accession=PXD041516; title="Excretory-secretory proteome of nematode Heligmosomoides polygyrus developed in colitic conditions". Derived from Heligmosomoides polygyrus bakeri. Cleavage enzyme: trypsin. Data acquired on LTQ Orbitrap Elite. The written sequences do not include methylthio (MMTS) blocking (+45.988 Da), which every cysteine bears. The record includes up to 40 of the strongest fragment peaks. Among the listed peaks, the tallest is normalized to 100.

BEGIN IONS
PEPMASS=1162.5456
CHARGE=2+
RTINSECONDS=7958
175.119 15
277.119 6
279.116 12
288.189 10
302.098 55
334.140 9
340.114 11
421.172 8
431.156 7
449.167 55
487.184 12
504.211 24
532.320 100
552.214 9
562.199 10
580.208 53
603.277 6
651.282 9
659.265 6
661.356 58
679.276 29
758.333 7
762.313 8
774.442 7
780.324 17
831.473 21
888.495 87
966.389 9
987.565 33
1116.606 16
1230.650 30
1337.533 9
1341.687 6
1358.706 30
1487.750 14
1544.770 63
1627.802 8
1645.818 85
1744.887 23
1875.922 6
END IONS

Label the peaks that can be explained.
- y1, 175.119
- internal EF, 277.119
- internal FM, 279.116
- b3, 302.098
- internal GEF, 334.140
- a4, 421.172
- b4-H2O, 431.156
- b4, 449.167
- y4, 532.320
- a5, 552.214
- b5-H2O, 562.199
- b5, 580.208
- a6, 651.282
- b6, 679.276
- b7-H2O, 762.313
- b7, 780.324
- y7, 831.473
- y8, 888.495
- b9, 966.389
- y9, 987.565
- y10, 1116.606
- y11, 1230.650
- b12, 1337.533
- y12-NH3, 1341.687
- y12, 1358.706
- y13, 1487.750
- y14, 1544.770
- y15-H2O, 1627.802
- y15, 1645.818
- y16, 1744.887
- y17, 1875.922

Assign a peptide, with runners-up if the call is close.
DGEFMVTGEQNEVGGIEPFLR
How sure: near certain

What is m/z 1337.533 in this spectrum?
The ion b12 accounts for m/z 1337.533: the first 12 residues (DGEFMVTGEQNE), charge 1+.